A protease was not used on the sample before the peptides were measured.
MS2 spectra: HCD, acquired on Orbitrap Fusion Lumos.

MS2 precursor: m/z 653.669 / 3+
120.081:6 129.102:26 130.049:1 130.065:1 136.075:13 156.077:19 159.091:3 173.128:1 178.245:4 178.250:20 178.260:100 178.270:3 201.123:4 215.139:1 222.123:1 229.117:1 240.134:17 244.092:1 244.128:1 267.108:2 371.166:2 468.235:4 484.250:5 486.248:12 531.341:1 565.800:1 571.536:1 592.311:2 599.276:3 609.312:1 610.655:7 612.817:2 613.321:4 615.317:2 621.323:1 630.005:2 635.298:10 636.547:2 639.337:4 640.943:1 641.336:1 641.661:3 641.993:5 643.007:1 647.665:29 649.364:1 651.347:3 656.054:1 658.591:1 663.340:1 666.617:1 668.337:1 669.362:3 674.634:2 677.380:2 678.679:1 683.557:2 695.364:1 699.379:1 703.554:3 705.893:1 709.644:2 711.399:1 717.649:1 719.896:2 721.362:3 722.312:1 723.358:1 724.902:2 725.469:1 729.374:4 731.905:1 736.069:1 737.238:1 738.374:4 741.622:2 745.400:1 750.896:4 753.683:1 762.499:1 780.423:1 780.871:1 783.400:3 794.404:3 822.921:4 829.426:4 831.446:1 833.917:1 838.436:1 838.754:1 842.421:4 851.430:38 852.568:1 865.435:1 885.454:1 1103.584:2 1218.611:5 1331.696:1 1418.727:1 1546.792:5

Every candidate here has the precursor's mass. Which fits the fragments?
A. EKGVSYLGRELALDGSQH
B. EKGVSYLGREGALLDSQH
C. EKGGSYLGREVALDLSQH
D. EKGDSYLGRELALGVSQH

C. Matched b and y ion counts: 5 for A, 7 for B, 13 for C and 6 for D.

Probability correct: 99%
Marked peaks: y1 156.077 | y3 371.166 | y4 484.250 | y5 599.276 | y7 783.400 | y11++ 612.817 | y12++ 669.362 | y13++ 750.896 | y14++ 794.404 | y15++ 822.921 | y16++ 851.430 | y17+++ 610.655 | b14++ 738.374 | b16++ 838.436 | y2-NH3 267.108 | y8-NH3 865.435 | y16-H2O++ 842.421 | b2-H2O 240.134 | b12-H2O++ 615.317 | b14-H2O++ 729.374 | b16-H2O++ 829.426 | precursor-H2O+++ 647.665 | imm Y 136.075